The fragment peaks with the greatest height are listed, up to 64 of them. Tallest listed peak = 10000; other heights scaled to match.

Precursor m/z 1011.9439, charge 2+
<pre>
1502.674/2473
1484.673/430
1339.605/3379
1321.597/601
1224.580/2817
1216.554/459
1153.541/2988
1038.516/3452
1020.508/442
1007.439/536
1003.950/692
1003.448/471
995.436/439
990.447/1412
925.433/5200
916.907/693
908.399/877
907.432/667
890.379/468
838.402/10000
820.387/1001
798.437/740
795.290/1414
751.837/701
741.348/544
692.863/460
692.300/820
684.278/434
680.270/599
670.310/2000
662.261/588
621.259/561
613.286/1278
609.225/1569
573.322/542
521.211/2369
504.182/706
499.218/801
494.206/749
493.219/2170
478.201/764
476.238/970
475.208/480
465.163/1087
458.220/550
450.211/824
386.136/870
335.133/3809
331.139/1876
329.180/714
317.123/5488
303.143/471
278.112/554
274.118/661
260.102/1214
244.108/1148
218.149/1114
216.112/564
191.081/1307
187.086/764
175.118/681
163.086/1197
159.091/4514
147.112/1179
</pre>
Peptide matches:
1. [Carbamyl]-FSGWYDADLSPAGHEEAK: confident
Molecular formula: C90H123N23O31; Precursor error: -1.1 ppm; Bonds covered: 15 of 17; Protein match: Phosphoglycerate mutase 1 (PGAM1, P18669); Position in protein: 22-39; Taxon: Homo sapiens
Peak labels:
  147.112 y1
  159.091 W immonium
  163.086 a1
  191.081 b1
  216.112 GW-28 internal
  218.149 y2
  244.108 GW internal
  260.102 b2-18
  278.112 b2
  317.123 b3-18
  329.180 y3-18
  331.139 SGW internal
  335.133 b3
  458.220 y4-18
  465.163 YDAD internal
  493.219 a4
  521.211 b4
  613.286 y5
  621.259 PAGHEE internal
  670.310 y6
  684.278 b5
  741.348 y7
  751.837 y14^2
  820.387 y8-18
  838.402 y8
  908.399 y9-17
  916.907 y17^2
  925.433 y9
  1020.508 y10-18
  1038.516 y10
  1153.541 y11
  1224.580 y12
  1321.597 y13-18
  1339.605 y13
  1502.674 y14

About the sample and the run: The sample derives from Homo sapiens. Conditions of this sample: material: glioblastoma cell line cells. MS/MS fragmentation: HCD.